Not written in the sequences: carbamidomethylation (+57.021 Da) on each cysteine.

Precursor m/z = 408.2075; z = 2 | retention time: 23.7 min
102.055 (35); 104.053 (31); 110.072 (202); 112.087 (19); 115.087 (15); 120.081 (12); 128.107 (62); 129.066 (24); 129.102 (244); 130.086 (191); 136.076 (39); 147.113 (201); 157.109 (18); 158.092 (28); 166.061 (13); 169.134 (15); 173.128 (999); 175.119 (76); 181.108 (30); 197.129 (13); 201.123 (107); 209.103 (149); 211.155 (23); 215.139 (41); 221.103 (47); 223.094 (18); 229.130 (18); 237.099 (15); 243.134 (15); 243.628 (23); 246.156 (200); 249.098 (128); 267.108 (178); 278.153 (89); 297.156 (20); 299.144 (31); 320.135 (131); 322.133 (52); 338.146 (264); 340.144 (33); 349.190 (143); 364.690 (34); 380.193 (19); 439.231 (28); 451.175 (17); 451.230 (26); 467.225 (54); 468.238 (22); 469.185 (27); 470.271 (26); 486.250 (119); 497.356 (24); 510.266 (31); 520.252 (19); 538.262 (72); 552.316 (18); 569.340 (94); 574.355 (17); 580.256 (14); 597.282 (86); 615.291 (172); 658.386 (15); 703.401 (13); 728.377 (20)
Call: SLEHAMK, 0.99
Modified residues: none
Theoretical neutral mass: 814.4007 Da
Precursor mass error: -0.3 ppm
Matched intensity: 81%
Bonds covered: 6 of 6
Specificity: one end was not made by the enzyme
Matched peaks: immonium E at 102.055, immonium M at 104.053, immonium H at 110.072, y1-H2O at 129.102, y1-NH3 at 130.086, y1 at 147.113, a2 at 173.128, int. HA-CO at 181.108, b2 at 201.123, int. HA at 209.103, int. LE-CO at 215.139, int. LE at 243.134, y4 2+ at 243.628, int. EH-H2O at 249.098, int. EH at 267.108, y2 at 278.153, y5-H2O 2+ at 299.144, int. EHA-H2O at 320.135, int. EHA at 338.146, int. HAM at 340.144, y3 at 349.190, y6 2+ at 364.690, int. LEH at 380.193, a4 at 439.231, int. LEHA at 451.230, b4 at 467.225, y4-H2O at 468.238, int. EHAM at 469.185, y4 at 486.250, a5 at 510.266, b5-H2O at 520.252, b5 at 538.262, y5-H2O at 597.282, y5 at 615.291, y6 at 728.377

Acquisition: The sample was prepared from Arabidopsis thaliana. Sample conditions: genotype: FER-GFP transgenic; treatment: FER-GFP pull-down. Cleavage enzyme: trypsin. The spectra come from Q Exactive Plus, and fragmentation was by HCD.